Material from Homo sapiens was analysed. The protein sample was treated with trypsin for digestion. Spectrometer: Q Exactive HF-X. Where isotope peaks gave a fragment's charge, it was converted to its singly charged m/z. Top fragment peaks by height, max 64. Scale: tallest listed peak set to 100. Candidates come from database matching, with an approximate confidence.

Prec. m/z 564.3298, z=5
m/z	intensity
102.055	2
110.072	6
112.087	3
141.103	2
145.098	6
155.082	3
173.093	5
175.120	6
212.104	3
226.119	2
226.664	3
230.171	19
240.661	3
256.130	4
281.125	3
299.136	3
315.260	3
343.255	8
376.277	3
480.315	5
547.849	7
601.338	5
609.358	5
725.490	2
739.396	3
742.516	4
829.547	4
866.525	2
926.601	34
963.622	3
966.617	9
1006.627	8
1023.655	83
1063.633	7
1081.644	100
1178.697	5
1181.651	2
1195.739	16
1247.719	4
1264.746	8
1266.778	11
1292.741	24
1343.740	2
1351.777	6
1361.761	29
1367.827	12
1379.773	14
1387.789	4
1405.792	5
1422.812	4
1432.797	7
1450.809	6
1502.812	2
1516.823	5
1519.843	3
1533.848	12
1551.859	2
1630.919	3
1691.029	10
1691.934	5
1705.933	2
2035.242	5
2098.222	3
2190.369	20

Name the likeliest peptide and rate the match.
[TMT6plex]-IHEK[TMT6plex]DPNSATATAPPSPLK[TMT6plex]R
Certainty: 99%

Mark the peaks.
y1 = 175.120; y4 = 742.516; y5 = 829.547; y6 = 926.601; y7 = 1023.655; y8^2+ = 547.849; y9 = 1195.739; y10 = 1266.778; y11 = 1367.827; b1 = 343.255; b2 = 480.315; b2^2+ = 240.661; b3 = 609.358; b4 = 966.617; b5 = 1081.644; b6 = 1178.697; b7 = 1292.741; b8 = 1379.773; b9 = 1450.809; b10 = 1551.859; y4-17 = 725.490; y7-17 = 1006.627; b5-18 = 1063.633; b8-18 = 1361.761; b9-18 = 1432.797; b10-18 = 1533.848; b12-18 = 1705.933; a1 = 315.260; a7 = 1264.746; a8 = 1351.777; a9 = 1422.812; int. AT-28 = 145.098; int. AT-18 = 155.082; int. AT = 173.093; int. PN = 212.104; int. PNS-18 = 281.125; int. PNS = 299.136; int. HEK[TMT6plex]D = 739.396; imm(E) = 102.055; imm(H) = 110.072; imm(R-17) = 112.087; whole tag = 230.171

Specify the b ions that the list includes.
b1, b2, b3, b4, b5, b6, b7, b8, b9 and b10.